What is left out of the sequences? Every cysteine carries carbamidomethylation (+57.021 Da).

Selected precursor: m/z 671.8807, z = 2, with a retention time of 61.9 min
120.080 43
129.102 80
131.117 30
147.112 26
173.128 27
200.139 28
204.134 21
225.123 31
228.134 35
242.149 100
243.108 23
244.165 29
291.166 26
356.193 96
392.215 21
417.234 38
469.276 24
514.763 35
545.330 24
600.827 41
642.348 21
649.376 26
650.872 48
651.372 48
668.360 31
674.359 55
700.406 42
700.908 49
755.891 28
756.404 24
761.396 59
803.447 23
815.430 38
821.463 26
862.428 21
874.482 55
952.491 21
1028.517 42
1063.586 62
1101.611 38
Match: IQNILSEKPTVT
Reliability: 99%
Modifications: none; Formula: C59H103N15O20; Theoretical neutral mass: 1341.7504 Da; Precursor error: -2.6 ppm; Bonds covered: 7 of 11; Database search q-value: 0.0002; From protein: Serum paraoxonase/arylesterase 2 (PON2, Q15165); Residues: 306-317; Measured neutral mass: 1341.747 Da; Termini: one end was not made by the enzyme; Residues whose order the peaks leave open: I1-Q2, P9-T12
Identified fragments: 242.149 (b2); 356.193 (b3); 761.396 (y7); 874.482 (y8); 674.359 (y6); 651.372 (b6-H2O); 1101.611 (y10); 417.234 (y4); 225.123 (b2-NH3); 545.330 (y5); 469.276 (b4)

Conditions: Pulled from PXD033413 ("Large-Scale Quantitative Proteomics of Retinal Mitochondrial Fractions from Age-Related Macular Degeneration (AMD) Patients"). Species sampled: Homo sapiens. The sample: material: retinal pigment epithelium, organelle-enriched fraction; clinical group: early AMD (Minnesota Grading System stage 2). The proteins were cleaved with trypsin. Spectrometer: Orbitrap Fusion Lumos.